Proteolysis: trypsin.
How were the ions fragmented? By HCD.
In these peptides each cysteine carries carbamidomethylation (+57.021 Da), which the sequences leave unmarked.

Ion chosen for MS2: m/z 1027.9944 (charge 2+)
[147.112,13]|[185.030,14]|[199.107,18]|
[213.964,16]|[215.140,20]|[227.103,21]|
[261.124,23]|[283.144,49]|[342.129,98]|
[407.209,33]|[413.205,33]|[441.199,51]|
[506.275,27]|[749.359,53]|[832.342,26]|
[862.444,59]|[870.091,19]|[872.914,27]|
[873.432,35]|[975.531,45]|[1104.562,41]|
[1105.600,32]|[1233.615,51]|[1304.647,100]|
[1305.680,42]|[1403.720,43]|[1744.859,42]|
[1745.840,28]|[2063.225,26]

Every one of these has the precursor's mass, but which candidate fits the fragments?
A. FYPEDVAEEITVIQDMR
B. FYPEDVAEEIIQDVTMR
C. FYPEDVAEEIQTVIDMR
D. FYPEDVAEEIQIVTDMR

B fits best.

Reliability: secure
Fragment annotation:
mz,ion
407.209,y3 +TMR
506.275,y4 +V
749.359,y6 +QD
862.444,y7 +I
975.531,y8 +I
1104.562,y9 +E
1233.615,y10 +E
1304.647,y11 +A
1403.720,y12 +V
1744.859,y15 +PED
872.914,y15 2+
283.144,a2
199.107,internal PE-CO
227.103,internal PE
261.124,internal YP
342.129,internal PED
441.199,internal PEDV